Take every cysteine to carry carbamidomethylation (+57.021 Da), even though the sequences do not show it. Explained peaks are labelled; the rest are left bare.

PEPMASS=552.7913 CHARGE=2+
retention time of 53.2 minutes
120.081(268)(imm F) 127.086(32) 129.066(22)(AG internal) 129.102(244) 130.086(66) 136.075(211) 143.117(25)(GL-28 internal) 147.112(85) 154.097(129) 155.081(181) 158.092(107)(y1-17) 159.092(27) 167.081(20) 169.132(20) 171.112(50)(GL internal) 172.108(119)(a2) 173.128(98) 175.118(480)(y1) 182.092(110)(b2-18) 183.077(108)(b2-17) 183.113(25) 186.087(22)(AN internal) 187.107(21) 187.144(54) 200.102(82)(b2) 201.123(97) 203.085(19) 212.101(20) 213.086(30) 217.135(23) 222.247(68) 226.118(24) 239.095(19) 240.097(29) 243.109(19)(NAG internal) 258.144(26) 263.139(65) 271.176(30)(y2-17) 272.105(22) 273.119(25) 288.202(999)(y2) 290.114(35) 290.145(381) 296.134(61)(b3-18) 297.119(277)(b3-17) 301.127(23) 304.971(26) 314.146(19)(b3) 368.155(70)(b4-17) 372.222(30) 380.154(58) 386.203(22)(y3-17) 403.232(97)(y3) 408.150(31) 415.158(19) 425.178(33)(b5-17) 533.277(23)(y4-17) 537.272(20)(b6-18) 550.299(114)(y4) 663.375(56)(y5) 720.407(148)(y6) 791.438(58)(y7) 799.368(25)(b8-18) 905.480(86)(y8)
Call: QANAGLFN[Deamidated]LR (99%)
Mods: deamidation on N8 | Formula: C48H77N15O15 | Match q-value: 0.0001 | Protein match: Thimet oligopeptidase (Thop1, Q8C1A5) | Organism: Mus musculus | Residues the ladder does not order: Q1-A2

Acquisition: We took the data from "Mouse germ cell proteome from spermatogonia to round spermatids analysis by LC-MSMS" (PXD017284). The sample was prepared from Mus musculus. Recorded for this sample: material: male germ cells; fraction: fraction 2. Proteins were subjected to digestion with trypsin. Data were collected with HCD fragmentation on Q Exactive HF.